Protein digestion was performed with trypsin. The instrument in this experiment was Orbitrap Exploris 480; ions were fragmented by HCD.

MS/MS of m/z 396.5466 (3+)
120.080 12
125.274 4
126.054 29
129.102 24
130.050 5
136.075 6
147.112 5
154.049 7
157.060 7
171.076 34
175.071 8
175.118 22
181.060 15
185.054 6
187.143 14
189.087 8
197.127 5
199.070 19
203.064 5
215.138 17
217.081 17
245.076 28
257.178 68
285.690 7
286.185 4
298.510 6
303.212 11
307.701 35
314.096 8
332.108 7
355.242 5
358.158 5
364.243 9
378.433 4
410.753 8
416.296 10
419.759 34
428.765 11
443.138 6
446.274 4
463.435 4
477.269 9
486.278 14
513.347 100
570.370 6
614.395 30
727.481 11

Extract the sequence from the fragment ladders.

With m/z 396.5466 and charge 3+, the precursor has a neutral mass of 1186.618 Da.

Series: y; read from: C-terminus; start: water plus a proton (19.018):
y1 175.118: +156.100 = R
y2 303.212: +128.094 = K
y3 416.296: +113.084 = L/I
y4 513.347: +97.051 = P
y5 614.395: +101.048 = T
y6 727.481: +113.086 = L/I
Going from the last y ion to the whole peptide (MH+): 460.14 = a gap (residues unknown)

b ladder (N-terminus first), start = proton (1.007):
b2 217.081: +216.074 = a gap that could be D + T, or E + S
b3 332.108: +115.027 = D

Between the cleavages of b 332.108 and y 727.481, by the precursor mass: 129.04 = E

From these steps alone: [gap 216.074]DELTPLKR. Leu and Ile weigh the same, so both are written L.

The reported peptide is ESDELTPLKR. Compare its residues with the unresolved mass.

Gap 216.074 -> ES (216.075)
Peptide mass: 1186.619 Da (calculated).

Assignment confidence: 99%
Peak identities:
175.071: internal SD-CO
175.118: y1
185.054: internal SD-H2O
187.143: internal LT-CO
189.087: a2
197.127: internal LT-H2O
199.070: b2-H2O
203.064: internal SD
215.138: internal LT
217.081: b2
245.076: internal DE
257.178: y4²⁺
286.185: y2-NH3
303.212: y2
307.701: y5²⁺
314.096: b3-H2O
332.108: b3
355.242: y6-H2O²⁺
358.158: internal DEL
364.243: y6²⁺
416.296: y3
419.759: y7-H2O²⁺
428.765: y7²⁺
443.138: b4-H2O
477.269: y8-H2O²⁺
486.278: y8²⁺
513.347: y4
614.395: y5
727.481: y6